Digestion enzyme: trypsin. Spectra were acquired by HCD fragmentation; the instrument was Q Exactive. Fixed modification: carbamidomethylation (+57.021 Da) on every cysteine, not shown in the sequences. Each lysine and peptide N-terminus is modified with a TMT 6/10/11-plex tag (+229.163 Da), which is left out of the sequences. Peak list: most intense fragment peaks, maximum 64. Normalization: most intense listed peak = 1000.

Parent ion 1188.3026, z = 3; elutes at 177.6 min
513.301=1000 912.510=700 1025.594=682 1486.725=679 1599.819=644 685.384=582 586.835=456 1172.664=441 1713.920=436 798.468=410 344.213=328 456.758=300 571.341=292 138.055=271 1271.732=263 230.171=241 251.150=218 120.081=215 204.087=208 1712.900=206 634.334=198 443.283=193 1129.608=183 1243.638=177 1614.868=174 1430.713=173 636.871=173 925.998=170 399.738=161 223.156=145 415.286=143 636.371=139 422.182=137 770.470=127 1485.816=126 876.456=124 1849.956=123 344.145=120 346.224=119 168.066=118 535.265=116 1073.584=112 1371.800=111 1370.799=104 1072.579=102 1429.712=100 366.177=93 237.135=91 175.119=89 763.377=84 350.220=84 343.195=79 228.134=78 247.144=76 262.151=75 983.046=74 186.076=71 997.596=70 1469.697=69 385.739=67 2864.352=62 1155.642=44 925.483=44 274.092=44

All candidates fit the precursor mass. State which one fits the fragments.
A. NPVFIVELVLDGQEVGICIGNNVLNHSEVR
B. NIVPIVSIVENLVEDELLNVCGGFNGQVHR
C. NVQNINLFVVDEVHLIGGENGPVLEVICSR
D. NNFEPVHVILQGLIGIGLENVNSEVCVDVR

C. Matched b and y ions by option: 2 for A, 2 for B, 29 for C and 2 for D.

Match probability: 99%
Peak assignments:
m/z 175.119: y1
m/z 262.151: y2
m/z 422.182: y3
m/z 535.265: y4
m/z 634.334: y5
m/z 763.377: y6
m/z 876.456: y7
m/z 1072.579: y9
m/z 1129.608: y10
m/z 1243.638: y11
m/z 1429.712: y13
m/z 1486.725: y14
m/z 1599.819: y15
m/z 1712.900: y16
m/z 1849.956: y17
m/z 925.483: y17^2
m/z 344.213: b1
m/z 443.283: b2
m/z 571.341: b3
m/z 685.384: b4
m/z 798.468: b5
m/z 912.510: b6
m/z 1025.594: b7
m/z 1172.664: b8
m/z 1271.732: b9
m/z 1370.799: b10
m/z 1485.816: b11
m/z 1614.868: b12
m/z 925.998: b14^2
m/z 1469.697: y14-NH3
m/z 1155.642: b8-NH3
m/z 415.286: a2
m/z 770.470: a5
m/z 997.596: a7
m/z 223.156: internal HL-CO
m/z 228.134: internal VQ
m/z 237.135: internal VH
m/z 247.144: internal FV
m/z 251.150: internal HL
m/z 344.145: internal VDE
m/z 350.220: internal VHL
m/z 366.177: internal EVH
m/z 120.081: imm(F)
m/z 230.171: intact tag
m/z 1073.584: y9+i
m/z 1371.800: b10+i
m/z 1430.713: y13+i